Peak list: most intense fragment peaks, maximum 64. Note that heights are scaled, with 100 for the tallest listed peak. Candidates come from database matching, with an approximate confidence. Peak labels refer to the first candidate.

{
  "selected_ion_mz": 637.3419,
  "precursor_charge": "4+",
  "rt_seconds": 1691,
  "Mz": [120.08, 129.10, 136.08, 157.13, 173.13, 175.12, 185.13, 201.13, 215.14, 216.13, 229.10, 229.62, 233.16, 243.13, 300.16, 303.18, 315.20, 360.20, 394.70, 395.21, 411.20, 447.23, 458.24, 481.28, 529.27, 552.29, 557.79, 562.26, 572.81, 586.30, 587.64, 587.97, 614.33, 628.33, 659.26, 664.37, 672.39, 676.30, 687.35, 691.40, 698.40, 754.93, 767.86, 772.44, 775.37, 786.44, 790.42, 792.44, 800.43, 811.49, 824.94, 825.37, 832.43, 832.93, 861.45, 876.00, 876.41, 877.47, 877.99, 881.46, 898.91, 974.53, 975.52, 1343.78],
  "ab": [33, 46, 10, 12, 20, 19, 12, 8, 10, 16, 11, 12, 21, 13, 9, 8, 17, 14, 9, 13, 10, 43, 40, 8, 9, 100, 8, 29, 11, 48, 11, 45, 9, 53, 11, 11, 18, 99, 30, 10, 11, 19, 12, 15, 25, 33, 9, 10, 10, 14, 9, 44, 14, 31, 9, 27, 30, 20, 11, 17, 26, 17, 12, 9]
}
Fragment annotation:
y1 +R	175.12
y3 +GA	303.18
y4 +G	360.20
y5 +S	447.23
y6 +D	562.26
y7 +N	676.30
y8 +V	775.37
y9 +T	876.41
y14(2+)	687.35
b2 +IA	185.13
b3 +D	300.16
b7	790.42
b8 +A	861.45
b9 +L	974.53
b13	1343.78
b13(2+)	672.39
b15(2+) +PM	786.44
b17-NH3(2+)	877.99
a2	157.13
imm. Y	136.08
Potential peptides: {"IADAQKYALKAGIPMVTVNDSGGAR": 0.99}
Modified residues: none; Calculated mass: 2545.3323 Da; Precursor mass error: +2.4 ppm; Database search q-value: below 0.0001; Organism: Akkermansia muciniphila

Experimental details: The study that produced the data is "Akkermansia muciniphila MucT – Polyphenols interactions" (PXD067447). Sample species: Akkermansia muciniphila ATCC BAA-835. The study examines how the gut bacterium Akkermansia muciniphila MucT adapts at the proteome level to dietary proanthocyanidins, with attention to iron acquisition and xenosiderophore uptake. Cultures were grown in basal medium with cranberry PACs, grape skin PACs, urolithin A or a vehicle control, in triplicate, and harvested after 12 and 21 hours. Experimental condition: strain: MucT (ATCC BAA-835); material: cells; medium: basal medium; treatment: vehicle control; time: 21 h. Digest: trypsin. MS2 spectra: HCD, acquired on Orbitrap Exploris 480.